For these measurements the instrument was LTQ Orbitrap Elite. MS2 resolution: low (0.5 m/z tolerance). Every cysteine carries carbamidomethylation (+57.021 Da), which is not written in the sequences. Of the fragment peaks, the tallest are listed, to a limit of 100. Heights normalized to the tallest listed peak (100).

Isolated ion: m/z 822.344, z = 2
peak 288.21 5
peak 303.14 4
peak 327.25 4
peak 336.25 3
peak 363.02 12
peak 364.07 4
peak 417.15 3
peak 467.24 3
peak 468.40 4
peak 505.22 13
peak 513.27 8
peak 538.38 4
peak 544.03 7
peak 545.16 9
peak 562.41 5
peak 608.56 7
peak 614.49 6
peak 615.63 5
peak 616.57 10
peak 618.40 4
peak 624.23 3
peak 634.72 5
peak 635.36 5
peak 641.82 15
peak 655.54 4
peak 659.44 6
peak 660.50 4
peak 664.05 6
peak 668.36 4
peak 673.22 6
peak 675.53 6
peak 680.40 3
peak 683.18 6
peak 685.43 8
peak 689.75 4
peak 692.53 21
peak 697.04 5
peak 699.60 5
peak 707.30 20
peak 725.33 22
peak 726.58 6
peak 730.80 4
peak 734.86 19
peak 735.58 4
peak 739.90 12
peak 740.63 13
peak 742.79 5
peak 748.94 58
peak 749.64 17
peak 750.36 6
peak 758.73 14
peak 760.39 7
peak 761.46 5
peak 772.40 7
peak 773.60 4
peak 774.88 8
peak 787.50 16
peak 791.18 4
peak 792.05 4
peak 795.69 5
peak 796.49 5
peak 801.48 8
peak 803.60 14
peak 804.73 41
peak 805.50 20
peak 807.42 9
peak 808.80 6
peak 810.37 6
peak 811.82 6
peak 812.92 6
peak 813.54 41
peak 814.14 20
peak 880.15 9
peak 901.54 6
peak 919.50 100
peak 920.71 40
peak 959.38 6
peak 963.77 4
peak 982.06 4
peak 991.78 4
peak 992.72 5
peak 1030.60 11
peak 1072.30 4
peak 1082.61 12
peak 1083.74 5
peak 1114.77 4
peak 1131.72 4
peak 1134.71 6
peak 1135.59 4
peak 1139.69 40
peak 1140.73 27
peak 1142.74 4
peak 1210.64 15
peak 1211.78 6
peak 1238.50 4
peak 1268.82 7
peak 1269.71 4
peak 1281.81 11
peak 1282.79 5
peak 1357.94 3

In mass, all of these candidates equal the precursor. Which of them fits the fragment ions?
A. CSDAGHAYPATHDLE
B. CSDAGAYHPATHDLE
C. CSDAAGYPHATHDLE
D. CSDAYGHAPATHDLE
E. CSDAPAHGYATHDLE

Candidate C. b and y ions matched: 15 for A, 18 for B, 20 for C, 15 for D and 15 for E.

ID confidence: 99%
Marked peaks:
919.50: y8
748.94: b14++
813.54: parent-H2O++
1139.69: y10
1140.73: y10 isotope
725.33: b7
692.53: b13++
707.30: b7-H2O
1210.64: y11
505.22: b5
363.02: b3
1082.61: y9
1281.81: y12
1030.60: b10
513.27: y4
685.43: y6
1211.78: y11 isotope
959.38: b9
614.49: y5
901.54: y8-H2O
1083.74: y9 isotope
1282.79: y12 isotope
562.41: b6
364.07: b3 isotope